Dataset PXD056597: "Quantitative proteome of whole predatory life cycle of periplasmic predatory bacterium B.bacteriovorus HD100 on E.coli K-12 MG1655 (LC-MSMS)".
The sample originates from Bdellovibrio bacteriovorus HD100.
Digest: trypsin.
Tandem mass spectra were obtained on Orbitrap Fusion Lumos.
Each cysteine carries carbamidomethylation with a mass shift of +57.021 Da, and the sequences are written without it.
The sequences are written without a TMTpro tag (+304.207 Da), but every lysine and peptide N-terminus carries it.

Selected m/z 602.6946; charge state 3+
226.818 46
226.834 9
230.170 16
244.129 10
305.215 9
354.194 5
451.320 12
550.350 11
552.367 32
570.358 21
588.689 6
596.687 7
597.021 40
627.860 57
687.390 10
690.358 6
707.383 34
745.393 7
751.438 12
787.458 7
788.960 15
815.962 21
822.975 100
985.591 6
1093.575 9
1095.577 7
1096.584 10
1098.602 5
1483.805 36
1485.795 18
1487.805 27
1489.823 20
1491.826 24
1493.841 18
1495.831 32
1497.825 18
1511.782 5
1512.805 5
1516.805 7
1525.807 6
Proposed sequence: RMDKDTK
Confidence: 80%
Next best: anything else (prob. 20%)
Fragment assignments: 305.215 is cleaved tag | 354.194 is b3^2 | 451.320 is y1 | 550.350 is y4^2 | 552.367 is y2 | 596.687 is precursor-H2O^3 | 597.021 is precursor-NH3^3 | 627.860 is b5^2 | 690.358 is b3-NH3 | 707.383 is b3